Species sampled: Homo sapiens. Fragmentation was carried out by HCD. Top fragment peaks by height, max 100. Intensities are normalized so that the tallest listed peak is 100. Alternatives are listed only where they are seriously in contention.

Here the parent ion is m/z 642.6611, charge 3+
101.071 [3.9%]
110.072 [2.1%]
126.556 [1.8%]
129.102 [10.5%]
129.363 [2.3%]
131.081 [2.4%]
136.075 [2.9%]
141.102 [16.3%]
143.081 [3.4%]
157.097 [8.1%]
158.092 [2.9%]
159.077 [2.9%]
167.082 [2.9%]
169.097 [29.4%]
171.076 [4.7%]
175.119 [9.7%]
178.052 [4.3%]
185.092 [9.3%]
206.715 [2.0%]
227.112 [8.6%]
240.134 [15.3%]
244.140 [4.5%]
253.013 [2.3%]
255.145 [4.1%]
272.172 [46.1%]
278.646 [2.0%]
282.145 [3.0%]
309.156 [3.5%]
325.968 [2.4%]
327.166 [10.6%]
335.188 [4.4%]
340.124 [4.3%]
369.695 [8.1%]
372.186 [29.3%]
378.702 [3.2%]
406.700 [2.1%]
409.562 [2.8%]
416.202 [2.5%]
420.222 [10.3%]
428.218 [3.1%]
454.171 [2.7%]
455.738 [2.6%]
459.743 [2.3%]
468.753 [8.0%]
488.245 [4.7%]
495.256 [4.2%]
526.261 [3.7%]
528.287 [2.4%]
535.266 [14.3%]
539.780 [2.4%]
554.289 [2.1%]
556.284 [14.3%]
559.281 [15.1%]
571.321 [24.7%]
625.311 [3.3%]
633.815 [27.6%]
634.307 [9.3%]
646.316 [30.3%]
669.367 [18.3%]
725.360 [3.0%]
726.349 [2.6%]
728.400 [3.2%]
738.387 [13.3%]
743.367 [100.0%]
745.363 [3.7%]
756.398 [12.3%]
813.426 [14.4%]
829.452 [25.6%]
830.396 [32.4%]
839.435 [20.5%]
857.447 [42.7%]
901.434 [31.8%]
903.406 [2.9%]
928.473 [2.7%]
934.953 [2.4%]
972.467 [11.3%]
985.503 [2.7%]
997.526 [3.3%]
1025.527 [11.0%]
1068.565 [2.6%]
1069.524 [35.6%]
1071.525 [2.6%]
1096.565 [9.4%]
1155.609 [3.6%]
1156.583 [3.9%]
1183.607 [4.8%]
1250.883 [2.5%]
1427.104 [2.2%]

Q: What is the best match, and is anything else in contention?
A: SRPSQLSTPAASPSASEPR (confident, 99%)

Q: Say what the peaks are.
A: imm Q 101.071 | int(AS-28) 131.081 | int(PA-28) 141.102 | int(AA) 143.081 | int(PS-28) 157.097 | y1-17 158.092 | int(AS) 159.077 | int(PS-18) 167.082 | int(PA) 169.097 | y1 175.119 | int(PS) 185.092 | b2-17 227.112 | int(PAA) 240.134 | b2 244.140 | y2-17 255.145 | y2 272.172 | b5^2 278.646 | int(PAAS) 327.166 | b6^2 335.188 | b7-18^2 369.695 | y7^2 372.186 | b7^2 378.702 | y8-18^2 406.700 | b8-18^2 420.222 | b4 428.218 | b9-18^2 468.753 | y4 488.245 | y11-18^2 526.261 | a5 528.287 | y11^2 535.266 | b11-18^2 539.780 | b5 556.284 | y5 559.281 | y6 646.316 | b6 669.367 | y7-18 725.360 | y7-17 726.349 | a7 728.400 | b7-18 738.387 | y7 743.367 | b7 756.398 | a8 829.452 | y8 830.396 | b8-18 839.435 | b8 857.447 | y9 901.434 | y10 972.467 | b10 1025.527 | y11 1069.524 | b11 1096.565 | a12 1155.609 | b12 1183.607